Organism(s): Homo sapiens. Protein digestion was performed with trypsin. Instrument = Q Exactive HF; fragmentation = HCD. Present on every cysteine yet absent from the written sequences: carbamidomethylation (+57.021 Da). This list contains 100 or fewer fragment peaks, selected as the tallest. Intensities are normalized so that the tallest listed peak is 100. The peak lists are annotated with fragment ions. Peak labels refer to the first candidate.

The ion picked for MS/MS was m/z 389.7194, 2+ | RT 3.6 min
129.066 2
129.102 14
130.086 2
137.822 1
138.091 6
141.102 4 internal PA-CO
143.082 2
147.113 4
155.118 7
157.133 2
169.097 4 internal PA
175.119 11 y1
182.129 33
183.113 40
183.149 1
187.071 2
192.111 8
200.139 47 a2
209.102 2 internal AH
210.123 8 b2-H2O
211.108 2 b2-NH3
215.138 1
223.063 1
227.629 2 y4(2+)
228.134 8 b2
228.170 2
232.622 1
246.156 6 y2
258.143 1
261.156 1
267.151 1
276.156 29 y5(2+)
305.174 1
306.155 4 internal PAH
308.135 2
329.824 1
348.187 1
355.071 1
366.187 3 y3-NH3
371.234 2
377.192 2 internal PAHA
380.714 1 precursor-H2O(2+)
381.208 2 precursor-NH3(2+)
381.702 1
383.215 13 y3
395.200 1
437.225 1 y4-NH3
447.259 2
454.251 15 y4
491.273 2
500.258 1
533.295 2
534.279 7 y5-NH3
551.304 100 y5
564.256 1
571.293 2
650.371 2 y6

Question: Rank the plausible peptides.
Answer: QVPAHAR (99%)

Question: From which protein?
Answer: Complement factor B (CFB, P00751), residues 733 to 739.